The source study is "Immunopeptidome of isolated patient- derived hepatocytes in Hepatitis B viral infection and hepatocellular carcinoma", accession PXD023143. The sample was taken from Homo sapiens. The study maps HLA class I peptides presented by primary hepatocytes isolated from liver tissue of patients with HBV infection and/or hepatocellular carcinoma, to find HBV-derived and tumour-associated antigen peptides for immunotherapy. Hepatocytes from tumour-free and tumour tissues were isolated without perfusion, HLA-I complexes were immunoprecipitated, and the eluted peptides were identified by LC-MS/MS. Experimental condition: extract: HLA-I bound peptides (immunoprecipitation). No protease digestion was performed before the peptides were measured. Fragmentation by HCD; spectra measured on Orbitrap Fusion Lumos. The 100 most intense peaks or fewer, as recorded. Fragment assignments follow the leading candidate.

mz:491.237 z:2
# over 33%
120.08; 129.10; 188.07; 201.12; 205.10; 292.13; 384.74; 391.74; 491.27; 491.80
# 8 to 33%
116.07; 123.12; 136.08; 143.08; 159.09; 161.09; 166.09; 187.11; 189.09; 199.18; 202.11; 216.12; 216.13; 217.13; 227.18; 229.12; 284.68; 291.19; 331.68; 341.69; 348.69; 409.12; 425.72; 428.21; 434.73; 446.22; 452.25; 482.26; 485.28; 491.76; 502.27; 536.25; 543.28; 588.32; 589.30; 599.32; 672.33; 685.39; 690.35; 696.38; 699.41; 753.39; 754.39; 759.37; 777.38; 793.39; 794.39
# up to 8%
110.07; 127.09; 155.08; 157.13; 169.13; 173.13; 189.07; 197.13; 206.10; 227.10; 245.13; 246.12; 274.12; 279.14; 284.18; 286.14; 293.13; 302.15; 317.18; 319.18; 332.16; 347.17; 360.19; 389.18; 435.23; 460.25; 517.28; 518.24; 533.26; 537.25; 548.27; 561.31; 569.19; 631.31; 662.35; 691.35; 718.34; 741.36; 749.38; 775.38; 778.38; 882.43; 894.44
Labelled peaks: y1 +W 205.10 | y2 +S 292.13 | y4 +PF 536.25 | y6 +KE 793.39 | y7 +T 894.44 | b2 +ST 189.09 | b3 +K 317.18 | b4 +E 446.22 | b5 +P 543.28 | b6 +F 690.35 | b7 +S 777.38 | y2-H2O 274.12 | y4-H2O 518.24 | y6-H2O 775.38 | b4-H2O 428.21 | b6-H2O 672.33 | b7-H2O 759.37 | a2 161.09 | a6 662.35 | a7 749.38 | internal-PFS 332.16 | internal-KEPF 502.27 | imm F 120.08 | imm W 159.09 | y1 iso1 206.10 | y2 iso1 293.13 | y4 iso1 537.25 | b6 iso1 691.35 | b7 iso1 778.38 | y6 iso1 794.39
Sequence: STKEPFSW (confident, 99%)
Modifications: none
Formula: C46H64N10O14
Explained intensity: 32%
Backbone bonds with an ion: 7 of 7
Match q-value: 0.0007
Stretches of unproven order: none